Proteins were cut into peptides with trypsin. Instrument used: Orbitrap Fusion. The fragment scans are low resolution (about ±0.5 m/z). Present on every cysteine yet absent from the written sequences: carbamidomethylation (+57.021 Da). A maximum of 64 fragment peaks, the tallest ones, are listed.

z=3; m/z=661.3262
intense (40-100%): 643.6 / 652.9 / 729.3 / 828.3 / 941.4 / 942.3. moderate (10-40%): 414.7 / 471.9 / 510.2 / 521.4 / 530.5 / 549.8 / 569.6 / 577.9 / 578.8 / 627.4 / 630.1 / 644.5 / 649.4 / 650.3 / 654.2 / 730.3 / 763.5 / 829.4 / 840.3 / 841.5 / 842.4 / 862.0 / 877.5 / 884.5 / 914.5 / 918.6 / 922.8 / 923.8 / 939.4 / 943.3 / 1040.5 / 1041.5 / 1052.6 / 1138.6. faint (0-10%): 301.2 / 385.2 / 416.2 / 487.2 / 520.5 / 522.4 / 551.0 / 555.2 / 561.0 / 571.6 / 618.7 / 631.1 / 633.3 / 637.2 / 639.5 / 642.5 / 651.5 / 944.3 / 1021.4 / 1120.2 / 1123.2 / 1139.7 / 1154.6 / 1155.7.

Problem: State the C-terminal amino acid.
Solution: Lysine (K).

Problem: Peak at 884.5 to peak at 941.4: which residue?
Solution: Subtraction gives 56.9, which matches the residue mass of glycine (G) (57.0).

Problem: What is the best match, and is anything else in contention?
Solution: HYEAEVVNVGDDGSLHLK
Estimated probability: 0.99

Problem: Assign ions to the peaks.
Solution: 301.2 b2; 385.2 y7++; 414.7 b7++; 471.9 b8++; 510.2 y4; 521.4 b9++; 549.8 b10++; 577.9 y11++; 627.4 y12++; 630.1 b5; 631.1 b5 M+1; 654.2 y6; 729.3 b6; 730.3 b6 M+1; 828.3 b7; 829.4 b7 M+1; 841.5 y16++; 862.0 b16++; 884.5 y8; 918.6 b17++; 922.8 y17++; 941.4 y9; 1040.5 y10; 1154.6 y11

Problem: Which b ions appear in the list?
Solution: b2, b5, b6, b7, b8, b9, b10, b16 and b17.

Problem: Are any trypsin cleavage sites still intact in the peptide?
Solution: None were missed.

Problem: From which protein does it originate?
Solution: Heterokaryon incompatibility domain-containing protein (KP509_17G057800, A0A8T2SX82), residues 407 to 424.

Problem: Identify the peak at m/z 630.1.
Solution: Ion: b5. m/z: 630.1. Corresponds to the first 5 residues (HYEAE), charge 1+.